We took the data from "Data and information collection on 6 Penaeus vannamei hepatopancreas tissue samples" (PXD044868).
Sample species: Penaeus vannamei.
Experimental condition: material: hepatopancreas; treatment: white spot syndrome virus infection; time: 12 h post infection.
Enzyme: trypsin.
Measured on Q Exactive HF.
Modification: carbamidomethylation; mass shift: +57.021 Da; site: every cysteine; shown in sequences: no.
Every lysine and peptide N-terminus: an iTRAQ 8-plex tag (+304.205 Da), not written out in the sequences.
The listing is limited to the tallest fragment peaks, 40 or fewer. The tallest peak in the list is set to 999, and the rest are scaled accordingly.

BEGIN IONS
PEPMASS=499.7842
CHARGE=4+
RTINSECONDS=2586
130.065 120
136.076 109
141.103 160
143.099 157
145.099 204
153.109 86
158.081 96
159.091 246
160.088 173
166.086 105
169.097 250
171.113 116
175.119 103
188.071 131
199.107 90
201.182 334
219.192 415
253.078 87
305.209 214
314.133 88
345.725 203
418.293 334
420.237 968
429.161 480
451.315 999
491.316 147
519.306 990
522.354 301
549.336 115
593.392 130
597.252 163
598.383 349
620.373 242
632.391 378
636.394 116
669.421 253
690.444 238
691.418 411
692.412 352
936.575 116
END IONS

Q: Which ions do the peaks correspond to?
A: whole tag = 305.209; internal PTD = 314.133; b1 = 420.237; internal PTDD = 429.161; y1 = 451.315; b2 = 519.306; y2 = 598.383; b3 = 632.391; y3 = 669.421; y6 = 936.575

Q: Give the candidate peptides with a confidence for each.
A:
  DVIPTDDPAVAFK | 99%

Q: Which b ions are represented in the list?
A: b1, b2 and b3.

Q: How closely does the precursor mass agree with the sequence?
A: theoretical_mz=499.7857; error=-3.1 ppm.

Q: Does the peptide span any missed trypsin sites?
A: No missed cleavages.